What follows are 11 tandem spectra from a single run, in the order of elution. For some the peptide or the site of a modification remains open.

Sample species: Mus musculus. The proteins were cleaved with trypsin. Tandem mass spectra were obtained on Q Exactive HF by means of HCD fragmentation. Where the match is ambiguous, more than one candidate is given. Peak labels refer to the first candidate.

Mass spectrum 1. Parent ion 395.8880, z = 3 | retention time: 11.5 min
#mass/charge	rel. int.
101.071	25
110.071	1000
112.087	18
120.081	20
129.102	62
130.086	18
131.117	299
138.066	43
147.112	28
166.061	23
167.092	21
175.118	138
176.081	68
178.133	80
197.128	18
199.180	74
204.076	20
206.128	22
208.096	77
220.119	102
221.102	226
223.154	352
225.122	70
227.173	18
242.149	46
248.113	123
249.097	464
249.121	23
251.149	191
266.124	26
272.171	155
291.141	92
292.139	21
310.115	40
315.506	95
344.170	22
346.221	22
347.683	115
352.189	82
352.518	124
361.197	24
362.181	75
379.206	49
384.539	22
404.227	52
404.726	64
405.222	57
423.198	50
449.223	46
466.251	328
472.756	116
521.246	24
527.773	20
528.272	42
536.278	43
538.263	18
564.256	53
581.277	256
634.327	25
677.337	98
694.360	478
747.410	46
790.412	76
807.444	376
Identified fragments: [(110.071, "Imm-H"), (694.360, "y5+"), (807.444, "y6+"), (223.154, "internal-HL-CO"), (466.251, "y3+"), (581.277, "y4+"), (251.149, "internal-HL"), (272.171, "y2+"), (175.118, "y1+"), (472.756, "y7++"), (347.683, "y5++"), (677.337, "y5-NH3+"), (315.506, "y7+++"), (291.141, "y4++"), (352.189, "b6-NH3++"), (790.412, "y6-NH3+"), (362.181, "b3-NH3+"), (199.180, "internal-LL-CO"), (225.122, "b2-NH3+"), (564.256, "y4-NH3+"), (404.227, "y6++"), (423.198, "internal-LDH[+57.0215]"), (379.206, "b3+"), (242.149, "b2+"), (449.223, "y3-NH3+"), (536.278, "internal-LLDH[+57.0215]"), (528.272, "y8-NH3++"), (310.115, "internal-DH[+57.0215]"), (266.124, "internal-QH"), (101.071, "Imm-Q"), (361.197, "b3-H2O+"), (292.139, "internal-H[+57.0215]P"), (527.773, "y8-H2O++"), (227.173, "internal-LL"), (112.087, "Imm-R-NH3")]
Best hit: LQHLLDH[+57.0215]PR - 75%
Observed mass: 1184.642 Da

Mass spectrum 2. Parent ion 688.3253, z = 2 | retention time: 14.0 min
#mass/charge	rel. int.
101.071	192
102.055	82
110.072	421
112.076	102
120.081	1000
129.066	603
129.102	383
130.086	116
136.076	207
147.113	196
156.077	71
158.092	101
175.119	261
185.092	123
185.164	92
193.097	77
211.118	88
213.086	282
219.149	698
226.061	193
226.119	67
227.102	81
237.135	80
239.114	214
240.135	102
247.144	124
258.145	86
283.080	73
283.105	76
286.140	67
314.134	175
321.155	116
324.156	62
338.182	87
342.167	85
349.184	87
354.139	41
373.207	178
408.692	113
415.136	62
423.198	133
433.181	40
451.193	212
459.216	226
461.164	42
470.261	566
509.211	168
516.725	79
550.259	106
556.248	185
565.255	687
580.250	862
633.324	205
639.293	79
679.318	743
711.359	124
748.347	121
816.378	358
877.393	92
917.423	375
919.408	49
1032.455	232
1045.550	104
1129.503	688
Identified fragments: [(120.081, "Imm-F"), (580.250, "y5+"), (679.318, "y6+"), (219.149, "a2+"), (1129.503, "y10+"), (565.255, "y10++"), (110.072, "Imm-H"), (917.423, "y8+"), (816.378, "y7+"), (213.086, "internal-PD"), (175.119, "y1+"), (1032.455, "y9+"), (239.114, "internal-TH"), (451.193, "internal-PDTH"), (556.248, "y10-H2O++"), (314.134, "internal-PDT"), (509.211, "y4+"), (247.144, "b2+"), (185.092, "internal-PD-CO"), (408.692, "y7++"), (550.259, "internal-PDTHV"), (158.092, "y1-NH3+"), (211.118, "internal-TH-CO"), (338.182, "internal-THV"), (349.184, "y3+"), (237.135, "internal-HV"), (516.725, "y9++"), (354.139, "internal-DTH")]
Best hit: VFPDTHVAC[+57.0215]SSR - 99%
Chemical formula: C58H90N18O19S; Protein's organism: Mus musculus; Observed mass: 1374.636 Da; Order taken from the database: V1-F2

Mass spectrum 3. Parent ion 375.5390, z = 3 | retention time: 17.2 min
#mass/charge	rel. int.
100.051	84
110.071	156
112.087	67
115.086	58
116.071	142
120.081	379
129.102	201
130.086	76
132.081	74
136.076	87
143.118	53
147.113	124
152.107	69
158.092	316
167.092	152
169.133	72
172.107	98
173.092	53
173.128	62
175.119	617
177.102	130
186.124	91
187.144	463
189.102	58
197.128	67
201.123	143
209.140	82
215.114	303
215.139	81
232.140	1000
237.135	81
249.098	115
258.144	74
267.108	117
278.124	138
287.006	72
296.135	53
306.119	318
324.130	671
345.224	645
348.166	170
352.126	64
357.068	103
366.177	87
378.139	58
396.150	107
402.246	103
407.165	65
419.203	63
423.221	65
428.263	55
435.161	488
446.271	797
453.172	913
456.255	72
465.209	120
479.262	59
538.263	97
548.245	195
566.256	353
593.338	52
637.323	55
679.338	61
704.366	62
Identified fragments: [(232.140, "y2+"), (453.172, "b3+"), (446.271, "y4+"), (324.130, "b2+"), (345.224, "y3+"), (175.119, "y1+"), (435.161, "b3-H2O+"), (187.144, "internal-LT-CO"), (566.256, "b4+"), (306.119, "b2-H2O+"), (158.092, "y1-NH3+"), (215.114, "y2-NH3+"), (548.245, "b4-H2O+"), (110.071, "Imm-H"), (538.263, "a4+"), (215.139, "internal-LT"), (112.087, "Imm-R-NH3"), (197.128, "internal-LT-H2O"), (679.338, "b5+"), (428.263, "y4-H2O+"), (296.135, "a2+")]
Best hit: EH[+57.0215]ELLTIGR - 45% or E[+57.0215]HELLTIGR - 25% or EHE[+57.0215]LLTIGR - 5%
Observed mass: 1123.595 Da

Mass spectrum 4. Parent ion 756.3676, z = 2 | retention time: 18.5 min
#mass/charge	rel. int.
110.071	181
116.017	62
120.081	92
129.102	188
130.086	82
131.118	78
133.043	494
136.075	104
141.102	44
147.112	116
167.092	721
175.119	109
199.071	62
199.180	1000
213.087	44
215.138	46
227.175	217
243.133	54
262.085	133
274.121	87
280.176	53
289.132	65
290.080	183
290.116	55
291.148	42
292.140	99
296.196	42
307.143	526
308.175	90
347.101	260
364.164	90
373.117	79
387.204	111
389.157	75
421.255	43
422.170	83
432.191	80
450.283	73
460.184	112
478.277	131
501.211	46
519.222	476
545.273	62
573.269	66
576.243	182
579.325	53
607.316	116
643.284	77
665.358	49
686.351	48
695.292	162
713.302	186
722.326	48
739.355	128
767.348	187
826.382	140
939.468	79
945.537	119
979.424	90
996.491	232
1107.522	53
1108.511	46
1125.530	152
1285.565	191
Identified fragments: [(199.180, "a2+"), (307.143, "y2+"), (133.043, "Imm-C(cam)"), (519.222, "y4+"), (347.101, "internal-C[+57.0215]EG"), (996.491, "y8+"), (227.175, "b2+"), (1285.565, "y10+"), (129.102, "y1-H2O+"), (713.302, "y5+"), (290.080, "internal-C[+57.0215]E"), (110.071, "Imm-H"), (695.292, "y5-H2O+"), (1125.530, "y9+"), (826.382, "y6+"), (262.085, "internal-C[+57.0215]E-CO"), (478.277, "internal-GLLH[+57.0215]"), (147.112, "y1+"), (460.184, "internal-LC[+57.0215]EG"), (387.204, "b3+"), (292.140, "internal-H[+57.0215]P"), (274.121, "internal-LC[+57.0215]"), (422.170, "y3+"), (130.086, "y1-NH3+"), (939.468, "y7+"), (373.117, "internal-PDC[+57.0215]"), (643.284, "y10++"), (573.269, "b5+"), (289.132, "y2-H2O+"), (545.273, "a5+"), (290.116, "y2-NH3+"), (1107.522, "y9-H2O+"), (686.351, "b6+"), (501.211, "y4-H2O+"), (1108.511, "y9-NH3+"), (213.087, "internal-PD"), (421.255, "internal-LLH[+57.0215]")]
Best hit: LLC[+57.0215]EGLLH[+57.0215]PDC[+57.0215]K - 75%
Observed mass: 1510.721 Da

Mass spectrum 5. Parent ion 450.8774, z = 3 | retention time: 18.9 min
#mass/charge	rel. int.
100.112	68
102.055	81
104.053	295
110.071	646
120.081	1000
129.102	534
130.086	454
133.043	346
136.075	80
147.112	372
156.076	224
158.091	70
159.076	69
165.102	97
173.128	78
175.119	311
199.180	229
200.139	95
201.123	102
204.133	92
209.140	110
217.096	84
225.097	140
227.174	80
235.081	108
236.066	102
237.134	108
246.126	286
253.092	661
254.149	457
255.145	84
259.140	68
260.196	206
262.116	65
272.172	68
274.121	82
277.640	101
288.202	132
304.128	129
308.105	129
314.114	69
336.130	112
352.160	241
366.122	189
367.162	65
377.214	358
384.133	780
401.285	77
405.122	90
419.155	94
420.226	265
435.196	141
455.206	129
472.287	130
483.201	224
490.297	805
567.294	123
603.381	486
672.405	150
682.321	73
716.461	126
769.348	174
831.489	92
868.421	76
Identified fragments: [(120.081, "Imm-F"), (384.133, "b3+"), (110.071, "Imm-H"), (129.102, "y1-H2O+"), (130.086, "y1-NH3+"), (147.112, "y1+"), (133.043, "Imm-C(cam)"), (104.053, "Imm-M"), (420.226, "y3+"), (352.160, "internal-DHV"), (483.201, "b4+"), (260.196, "y2+"), (366.122, "b3-H2O+"), (769.348, "y6+"), (455.206, "a4+"), (567.294, "y4+"), (868.421, "y7+"), (682.321, "y5+")]
Best hit: MDHVVSS[+27.9949]FC[+57.0215]IK - 85%
Chemical formula: C58H91N15O18S2; Protein's organism: Mus musculus; Observed mass: 1349.610 Da; Order taken from the database: M1-H3

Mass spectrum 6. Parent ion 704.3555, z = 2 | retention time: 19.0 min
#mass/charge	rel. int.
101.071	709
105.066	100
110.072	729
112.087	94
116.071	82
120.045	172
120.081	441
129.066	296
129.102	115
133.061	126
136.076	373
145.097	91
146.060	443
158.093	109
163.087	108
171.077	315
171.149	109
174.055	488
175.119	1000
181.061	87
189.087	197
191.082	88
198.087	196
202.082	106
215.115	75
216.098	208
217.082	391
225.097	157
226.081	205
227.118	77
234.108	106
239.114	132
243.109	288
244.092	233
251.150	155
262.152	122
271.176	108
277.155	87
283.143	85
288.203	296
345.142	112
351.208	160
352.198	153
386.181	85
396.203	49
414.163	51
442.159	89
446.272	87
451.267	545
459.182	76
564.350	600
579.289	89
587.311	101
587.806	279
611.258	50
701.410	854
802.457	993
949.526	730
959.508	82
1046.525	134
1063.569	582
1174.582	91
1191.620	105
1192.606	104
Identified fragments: [(175.119, "y1+"), (802.457, "y6+"), (701.410, "y5+"), (949.526, "y7+"), (110.072, "Imm-H"), (101.071, "Imm-Q"), (564.350, "y4+"), (1063.569, "y8+"), (451.267, "y3+"), (120.081, "Imm-F"), (217.082, "b2+"), (136.076, "Imm-Y"), (288.203, "y2+"), (243.109, "internal-QN"), (587.806, "y9-NH3++"), (244.092, "internal-N[+0.9840]Q"), (216.098, "internal-N[+0.9840]Q-CO"), (189.087, "a2+"), (351.208, "y5++"), (251.150, "internal-HL"), (352.198, "internal-THL"), (239.114, "internal-TH"), (345.142, "b3+"), (158.093, "y1-NH3+"), (271.176, "y2-NH3+"), (1191.620, "y9+"), (587.311, "y9-H2O++"), (112.087, "Imm-R-NH3"), (442.159, "b4-NH3+"), (277.155, "internal-LY"), (386.181, "internal-FTH"), (459.182, "b4+"), (215.115, "internal-QN-CO")]
Best hit: TN[+0.9840]QNFTHLYLR - 75% or TNQ[+0.9840]NFTHLYLR - 20%
Protein's organism: Mus musculus; Observed mass: 1406.696 Da

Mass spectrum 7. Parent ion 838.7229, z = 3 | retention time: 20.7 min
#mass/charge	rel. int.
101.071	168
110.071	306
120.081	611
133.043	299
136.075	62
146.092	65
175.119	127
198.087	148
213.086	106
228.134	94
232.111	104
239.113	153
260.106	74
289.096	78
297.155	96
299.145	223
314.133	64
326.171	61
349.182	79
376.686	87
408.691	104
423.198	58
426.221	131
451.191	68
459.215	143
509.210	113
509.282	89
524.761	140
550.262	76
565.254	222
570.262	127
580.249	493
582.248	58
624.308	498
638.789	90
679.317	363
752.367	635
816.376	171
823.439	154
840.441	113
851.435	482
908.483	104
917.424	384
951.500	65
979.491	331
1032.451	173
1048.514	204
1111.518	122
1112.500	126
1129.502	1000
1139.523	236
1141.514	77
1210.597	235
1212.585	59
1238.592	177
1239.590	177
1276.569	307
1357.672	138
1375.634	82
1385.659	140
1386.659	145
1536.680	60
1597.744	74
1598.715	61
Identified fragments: [(1129.502, "y10+"), (752.367, "b7+"), (120.081, "Imm-F"), (624.308, "b6+"), (580.249, "y5+"), (851.435, "b8+"), (917.424, "y8+"), (679.317, "y6+"), (979.491, "b9+"), (1276.569, "y11+"), (110.071, "Imm-H"), (133.043, "Imm-C(cam)"), (1139.523, "b10+"), (1210.597, "a11+"), (299.145, "b3+"), (565.254, "y10++"), (1239.590, "b11+ isotope"), (1238.592, "b11+"), (1032.451, "y9+"), (816.376, "y7+"), (101.071, "Imm-Q"), (823.439, "a8+"), (239.113, "internal-TH"), (1386.659, "b12+ isotope"), (459.215, "y8++"), (1385.659, "b12+"), (1357.672, "a12+"), (426.221, "b8++"), (570.262, "b10++"), (175.119, "y1+"), (509.210, "y4+"), (213.086, "internal-PD"), (232.111, "internal-C[+57.0215]V-CO"), (408.691, "y7++"), (228.134, "internal-QV"), (638.789, "y11++"), (509.282, "b5+"), (376.686, "b7++"), (1375.634, "y12+"), (349.182, "y3+"), (289.096, "internal-QC[+57.0215]"), (550.262, "internal-PDTHV"), (260.106, "internal-C[+57.0215]V"), (1597.744, "b14+"), (451.191, "internal-PDTH"), (951.500, "a9+"), (314.133, "internal-PDT"), (326.171, "internal-PLD")]
Best hit: [+27.9949]-GGRPLDQVQC[+57.0215]VFPDTHVAC[+57.0215]SSR - 85%
Chemical formula: C104H164N34O35S2; Protein's organism: Mus musculus; Observed mass: 2513.147 Da; Order taken from the database: G1-R3, P4-L5

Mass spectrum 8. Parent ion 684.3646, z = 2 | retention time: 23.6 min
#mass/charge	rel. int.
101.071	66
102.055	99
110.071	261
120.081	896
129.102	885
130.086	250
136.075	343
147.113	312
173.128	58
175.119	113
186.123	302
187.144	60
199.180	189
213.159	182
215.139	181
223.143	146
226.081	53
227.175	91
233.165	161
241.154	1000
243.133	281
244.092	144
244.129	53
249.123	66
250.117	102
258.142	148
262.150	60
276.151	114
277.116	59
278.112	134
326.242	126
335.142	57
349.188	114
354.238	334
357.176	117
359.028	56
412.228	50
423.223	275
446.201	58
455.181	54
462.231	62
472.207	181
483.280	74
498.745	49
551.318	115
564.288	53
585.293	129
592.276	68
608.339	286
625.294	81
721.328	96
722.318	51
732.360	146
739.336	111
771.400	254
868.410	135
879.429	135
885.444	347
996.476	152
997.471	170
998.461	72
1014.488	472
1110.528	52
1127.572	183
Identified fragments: [(241.154, "b2+"), (120.081, "Imm-F"), (129.102, "y1-H2O+"), (1014.488, "y8+"), (885.444, "y7+"), (136.075, "Imm-Y"), (354.238, "b3+"), (147.113, "y1+"), (186.123, "internal-GK"), (608.339, "y5+"), (243.133, "internal-LE"), (423.223, "y3+"), (771.400, "y6+"), (130.086, "y1-NH3+"), (199.180, "internal-LL-CO"), (1127.572, "y9+"), (213.159, "a2+"), (215.139, "internal-LE-CO"), (997.471, "y8-H2O+ isotope"), (996.476, "y8-H2O+"), (258.142, "y2-H2O+"), (223.143, "b2-H2O+"), (244.092, "internal-EN"), (868.410, "y7-NH3+"), (278.112, "internal-NY"), (326.242, "a3+"), (357.176, "internal-LEN"), (551.318, "y4+"), (349.188, "internal-YGK"), (276.151, "y2+"), (250.117, "internal-NY-CO"), (102.055, "Imm-E"), (227.175, "internal-LL"), (483.280, "b4+"), (249.123, "internal-FE-CO"), (462.231, "internal-GKFE"), (277.116, "internal-FE"), (564.288, "y9++"), (226.081, "internal-EN-H2O"), (498.745, "y8-H2O++")]
Best hit: [+27.9949]-VLLENYGKFEK - 90%
Chemical formula: C64H98N14O19; Protein's organism: Mus musculus; Observed mass: 1366.715 Da; Order taken from the database: V1-L2

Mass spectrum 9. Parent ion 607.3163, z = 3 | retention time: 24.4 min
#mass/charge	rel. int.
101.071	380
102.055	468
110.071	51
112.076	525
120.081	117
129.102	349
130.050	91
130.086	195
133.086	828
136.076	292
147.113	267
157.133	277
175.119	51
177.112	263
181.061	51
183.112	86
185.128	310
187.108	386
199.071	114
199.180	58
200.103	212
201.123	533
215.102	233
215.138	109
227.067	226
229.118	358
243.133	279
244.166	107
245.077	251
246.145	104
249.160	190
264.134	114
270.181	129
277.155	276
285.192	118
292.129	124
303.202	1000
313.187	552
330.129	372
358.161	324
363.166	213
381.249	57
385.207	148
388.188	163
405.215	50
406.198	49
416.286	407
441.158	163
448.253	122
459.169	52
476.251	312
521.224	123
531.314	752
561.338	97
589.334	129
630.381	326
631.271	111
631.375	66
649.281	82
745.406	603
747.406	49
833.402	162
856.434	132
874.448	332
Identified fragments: [(303.202, "y2+"), (531.314, "y4+"), (745.406, "y6+"), (313.187, "b3+"), (102.055, "Imm-E"), (416.286, "y3+"), (101.071, "Imm-Q"), (330.129, "internal-DVD"), (129.102, "y1-H2O+"), (874.448, "y7+"), (630.381, "y5+"), (358.161, "internal-LED"), (476.251, "b4+"), (185.128, "b2+"), (136.076, "Imm-Y"), (157.133, "a2+"), (147.113, "y1+"), (363.166, "internal-AQY"), (130.086, "y1-NH3+"), (388.188, "internal-YLE-H2O"), (833.402, "b7+"), (385.207, "internal-DLK[+27.9949]"), (856.434, "y7-H2O+"), (589.334, "b5+"), (521.224, "internal-YLED"), (448.253, "a4+"), (285.192, "a3+"), (561.338, "a5+"), (459.169, "internal-EDVD"), (405.215, "internal-QYL"), (406.198, "internal-YLE")]
Best hit: LAQYLEDLEDVDLK[+27.9949]K - 90%
Chemical formula: C81H130N18O29; Protein's organism: Mus musculus; Observed mass: 1818.927 Da; Order taken from the database: L1-A2, E6-D7

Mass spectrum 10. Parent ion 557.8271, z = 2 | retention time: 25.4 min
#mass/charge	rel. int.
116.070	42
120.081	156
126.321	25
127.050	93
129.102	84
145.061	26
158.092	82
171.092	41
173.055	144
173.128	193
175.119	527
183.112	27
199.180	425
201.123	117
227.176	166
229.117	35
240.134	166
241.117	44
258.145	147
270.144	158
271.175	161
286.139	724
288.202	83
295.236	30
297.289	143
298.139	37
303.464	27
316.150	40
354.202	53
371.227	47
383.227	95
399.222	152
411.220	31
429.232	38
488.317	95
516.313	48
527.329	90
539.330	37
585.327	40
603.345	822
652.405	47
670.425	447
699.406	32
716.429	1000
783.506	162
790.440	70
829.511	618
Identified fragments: [(716.429, "y6+"), (603.345, "y5+"), (286.139, "b3+"), (829.511, "y7+"), (175.119, "y1+"), (199.180, "internal-IL-CO"), (173.128, "internal-SL-CO"), (227.176, "internal-IL"), (271.175, "y2-NH3+"), (399.222, "b4+"), (258.145, "a3+"), (173.055, "b2+"), (201.123, "internal-SL"), (488.317, "y4+"), (288.202, "y2+"), (158.092, "y1-NH3+"), (371.227, "a4+"), (316.150, "internal-LS[+27.9949]S"), (585.327, "y5-H2O+"), (429.232, "internal-LLS[+27.9949]S"), (298.139, "internal-LS[+27.9949]S-H2O"), (229.117, "internal-DI"), (699.406, "y6-NH3+"), (183.112, "internal-SL-H2O"), (145.061, "a2+")]
Best hit: GDILLS[+27.9949]SLIR - 45% or GDILLSS[+27.9949]LIR - 40%
Protein's organism: Mus musculus; Observed mass: 1113.640 Da

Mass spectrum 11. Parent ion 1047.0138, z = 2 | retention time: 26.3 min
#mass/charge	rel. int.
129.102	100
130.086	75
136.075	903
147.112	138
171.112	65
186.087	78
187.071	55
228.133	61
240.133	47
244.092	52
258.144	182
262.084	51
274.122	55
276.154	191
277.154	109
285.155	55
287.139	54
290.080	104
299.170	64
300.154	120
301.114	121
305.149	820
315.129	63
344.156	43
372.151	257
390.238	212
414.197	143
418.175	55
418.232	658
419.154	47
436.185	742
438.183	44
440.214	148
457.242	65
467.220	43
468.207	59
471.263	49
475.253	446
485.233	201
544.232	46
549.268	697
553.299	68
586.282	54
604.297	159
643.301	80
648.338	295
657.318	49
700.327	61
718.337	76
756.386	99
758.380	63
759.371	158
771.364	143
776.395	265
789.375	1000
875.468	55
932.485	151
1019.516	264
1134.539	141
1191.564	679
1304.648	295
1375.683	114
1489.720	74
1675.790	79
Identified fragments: [(789.375, "b7+"), (136.075, "Imm-Y"), (305.149, "b2+"), (436.185, "y3+"), (549.268, "y4+"), (1191.564, "y11+"), (418.232, "b3+"), (475.253, "b4+"), (648.338, "y5+"), (1304.648, "y12+"), (776.395, "y6+"), (1019.516, "y9+"), (372.151, "internal-GENA"), (390.238, "a3+"), (276.154, "y2+"), (258.144, "y2-H2O+"), (604.297, "b5+"), (759.371, "y6-NH3+"), (932.485, "y8+"), (771.364, "b7-H2O+"), (414.197, "internal-IGEN"), (1134.539, "y10+"), (147.112, "y1+"), (301.114, "internal-GEN"), (300.154, "internal-IGE"), (1375.683, "y13+"), (277.154, "a2+"), (290.080, "internal-C[+57.0215]E"), (129.102, "y1-H2O+"), (1675.790, "y16+"), (186.087, "internal-NA"), (718.337, "b6+"), (130.086, "y1-NH3+"), (1489.720, "y14+"), (171.112, "internal-IG"), (457.242, "b4-H2O+"), (299.170, "internal-NAL"), (758.380, "y6-H2O+"), (315.129, "internal-ENA"), (700.327, "b6-H2O+"), (228.133, "internal-VQ"), (187.071, "internal-GE"), (418.175, "y3-H2O+"), (285.155, "internal-GVQ"), (875.468, "y7+"), (274.122, "internal-LC[+57.0215]"), (287.139, "b2-H2O+"), (586.282, "b5-H2O+"), (244.092, "internal-EN"), (262.084, "internal-C[+57.0215]E-CO"), (419.154, "y3-NH3+")]
Best hit: [+27.9949]-LYIGENALGDSGVQVLC[+57.0215]EK - 85%
Chemical formula: C90H145N23O32S; Protein's organism: Mus musculus; Observed mass: 2092.013 Da; Order taken from the database: L1-Y2